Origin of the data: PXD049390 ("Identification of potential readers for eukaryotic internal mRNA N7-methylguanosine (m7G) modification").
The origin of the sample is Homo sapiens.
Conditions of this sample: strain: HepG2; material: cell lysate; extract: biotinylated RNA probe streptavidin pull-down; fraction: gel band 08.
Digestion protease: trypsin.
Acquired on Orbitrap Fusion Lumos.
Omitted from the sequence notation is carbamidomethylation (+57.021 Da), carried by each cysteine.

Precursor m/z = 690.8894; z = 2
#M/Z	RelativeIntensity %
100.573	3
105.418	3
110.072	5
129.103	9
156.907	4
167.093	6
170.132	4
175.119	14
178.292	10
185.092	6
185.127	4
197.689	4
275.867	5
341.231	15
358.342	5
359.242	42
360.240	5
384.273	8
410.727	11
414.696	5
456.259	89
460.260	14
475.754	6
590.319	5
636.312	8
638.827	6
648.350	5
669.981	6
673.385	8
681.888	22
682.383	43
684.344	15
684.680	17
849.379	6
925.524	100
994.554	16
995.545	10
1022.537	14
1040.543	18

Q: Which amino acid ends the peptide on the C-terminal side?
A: R (arginine).

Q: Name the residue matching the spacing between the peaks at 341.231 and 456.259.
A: The residue matching the gap of 115.028 is aspartate (D), residue mass 115.027.

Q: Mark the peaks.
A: 175.119 (y1+), 925.524 (y9+), 1040.543 (y10+), 185.127 (b2+), 341.231 (b3+), 456.259 (b4+), 410.727 (b8++), 460.260 (b9++), 1022.537 (y10-H2O+), 590.319 (y11-NH3++), 681.888 (parent-H2O++), 682.383 (parent-NH3++), 110.072 (immonium H)

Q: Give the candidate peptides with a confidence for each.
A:
#1 LARDGAHVVISSR (prob. 98%)

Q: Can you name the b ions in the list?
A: b2, b3, b4, b8 and b9.